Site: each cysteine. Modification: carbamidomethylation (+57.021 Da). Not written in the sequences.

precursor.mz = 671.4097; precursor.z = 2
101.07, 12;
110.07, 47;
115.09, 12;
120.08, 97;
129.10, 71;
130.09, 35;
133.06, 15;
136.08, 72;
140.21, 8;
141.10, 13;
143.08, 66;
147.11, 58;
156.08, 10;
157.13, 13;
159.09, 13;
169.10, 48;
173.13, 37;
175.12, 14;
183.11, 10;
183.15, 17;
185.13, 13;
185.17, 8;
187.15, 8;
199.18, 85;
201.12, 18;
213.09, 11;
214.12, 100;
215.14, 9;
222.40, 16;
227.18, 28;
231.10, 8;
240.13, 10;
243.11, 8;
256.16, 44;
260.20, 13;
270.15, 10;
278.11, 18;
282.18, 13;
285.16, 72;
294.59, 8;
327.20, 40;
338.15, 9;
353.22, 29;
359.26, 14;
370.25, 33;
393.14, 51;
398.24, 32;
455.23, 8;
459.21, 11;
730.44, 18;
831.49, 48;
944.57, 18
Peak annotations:
  147.11 y1
  260.20 y2
  359.26 y3
  730.44 y7
  831.49 y8
  944.57 y9
  143.08 b2
  214.12 b3
  285.16 b4
  398.24 b5
  129.10 y1-H2O
  130.09 y1-NH3
  115.09 a2
  370.25 a5
  256.16 int(AAL)
  327.20 int(AAAL)
First choice: AAAALITGNTVVLK
Est. probability: 0.99
Not ruled out: none found
Formula: C60H108N16O18
Calculated monoisotopic mass: 1340.8028 Da
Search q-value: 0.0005
From protein: aldehyde dehydrogenase (NAD(+)) (SMACR_03900, A0A8S8ZNS5)
Location: 168-181
Neutral mass: 1340.805 Da

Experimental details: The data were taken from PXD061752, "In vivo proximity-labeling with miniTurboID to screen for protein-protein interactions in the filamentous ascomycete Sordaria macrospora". The sample was obtained from Sordaria macrospora. Mycelium grown 3 days in BMM, biotin pulse; lysis, Strep-Tactin affinity capture of biotinylated proteins, SDS-PAGE, in-gel trypsin digestion, C18 StageTips; nanoLC C18 on Q Exactive HF, data-dependent top10 HCD; MaxQuant LFQ. Sample details: material: mycelium, biotin affinity-enriched proteins; medium: Biomalt maize medium. Digested with trypsin. Instrument: Q Exactive HF. The peak lists were processed by MaxQuant, which moves fragments of known charge to their 1+ m/z.